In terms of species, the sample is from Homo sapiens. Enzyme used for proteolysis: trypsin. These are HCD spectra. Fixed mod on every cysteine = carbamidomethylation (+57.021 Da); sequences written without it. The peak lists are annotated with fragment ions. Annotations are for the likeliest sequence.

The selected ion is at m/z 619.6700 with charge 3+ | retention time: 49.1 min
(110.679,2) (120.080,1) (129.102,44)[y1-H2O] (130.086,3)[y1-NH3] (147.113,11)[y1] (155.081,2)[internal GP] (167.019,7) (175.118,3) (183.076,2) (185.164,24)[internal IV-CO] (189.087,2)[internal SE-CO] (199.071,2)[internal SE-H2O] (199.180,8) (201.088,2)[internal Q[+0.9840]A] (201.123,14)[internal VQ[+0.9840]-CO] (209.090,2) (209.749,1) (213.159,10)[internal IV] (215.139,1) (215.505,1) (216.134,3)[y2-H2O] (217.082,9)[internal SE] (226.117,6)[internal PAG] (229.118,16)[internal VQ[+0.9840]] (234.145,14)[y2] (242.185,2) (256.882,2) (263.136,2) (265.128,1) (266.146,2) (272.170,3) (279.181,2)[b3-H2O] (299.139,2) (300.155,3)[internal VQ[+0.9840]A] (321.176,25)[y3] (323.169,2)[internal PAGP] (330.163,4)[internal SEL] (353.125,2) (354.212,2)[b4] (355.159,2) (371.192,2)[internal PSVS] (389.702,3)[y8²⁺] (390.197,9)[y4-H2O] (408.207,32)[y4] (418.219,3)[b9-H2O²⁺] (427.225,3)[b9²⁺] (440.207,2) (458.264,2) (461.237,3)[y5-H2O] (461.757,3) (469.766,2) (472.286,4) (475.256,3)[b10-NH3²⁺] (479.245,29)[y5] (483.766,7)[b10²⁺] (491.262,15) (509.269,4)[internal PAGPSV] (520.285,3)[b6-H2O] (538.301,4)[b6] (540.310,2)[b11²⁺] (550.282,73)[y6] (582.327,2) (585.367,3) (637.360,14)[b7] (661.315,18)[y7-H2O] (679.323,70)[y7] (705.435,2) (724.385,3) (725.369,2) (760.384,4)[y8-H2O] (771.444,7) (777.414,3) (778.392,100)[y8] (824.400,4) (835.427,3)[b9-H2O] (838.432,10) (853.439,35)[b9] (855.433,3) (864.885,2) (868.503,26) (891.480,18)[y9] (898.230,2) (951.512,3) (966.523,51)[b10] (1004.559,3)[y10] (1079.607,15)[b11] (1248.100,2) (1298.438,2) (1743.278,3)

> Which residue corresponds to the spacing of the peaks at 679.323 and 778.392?
Peak-to-peak difference 99.069; matches valine (V), residue mass 99.068.

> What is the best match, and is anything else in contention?
KPAGPSVSELIVQ[+0.9840]AASSSK (prob. 99%)